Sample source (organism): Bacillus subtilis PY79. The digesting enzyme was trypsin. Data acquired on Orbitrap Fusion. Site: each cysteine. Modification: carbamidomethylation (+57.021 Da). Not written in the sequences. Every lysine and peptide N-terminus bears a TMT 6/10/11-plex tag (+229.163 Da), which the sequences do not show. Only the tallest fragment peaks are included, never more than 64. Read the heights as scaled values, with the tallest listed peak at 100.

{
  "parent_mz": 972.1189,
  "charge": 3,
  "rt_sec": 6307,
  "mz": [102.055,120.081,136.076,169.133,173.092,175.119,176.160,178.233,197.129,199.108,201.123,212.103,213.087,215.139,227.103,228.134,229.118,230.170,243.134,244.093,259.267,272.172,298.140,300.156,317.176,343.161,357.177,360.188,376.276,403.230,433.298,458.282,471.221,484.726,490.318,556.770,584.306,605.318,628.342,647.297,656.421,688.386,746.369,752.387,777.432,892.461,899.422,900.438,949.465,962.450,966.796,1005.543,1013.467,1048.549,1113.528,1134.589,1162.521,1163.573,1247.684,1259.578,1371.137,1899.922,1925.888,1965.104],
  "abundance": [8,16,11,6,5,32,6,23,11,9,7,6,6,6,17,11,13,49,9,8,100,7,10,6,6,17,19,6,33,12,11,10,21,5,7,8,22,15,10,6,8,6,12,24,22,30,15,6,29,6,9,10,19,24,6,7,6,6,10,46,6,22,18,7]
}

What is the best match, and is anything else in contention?
LDM(ox)FM(ox)NVIDSLDPEATDVEDIDR
Probability correct: 99%

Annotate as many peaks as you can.
imm E (102.055); imm F (120.081); y1 (175.119); whole tag (230.170); int. PEA (298.140); y3 (403.230); b2 (458.282); b3 (605.318); y5 (647.297); b4-CH4SO (688.386); y6 (746.369); b4 (752.387); b5 (899.422); b6-CH4SO (949.465); y8 (962.450); b6 (1013.467); y10 (1162.521); y11 (1259.578)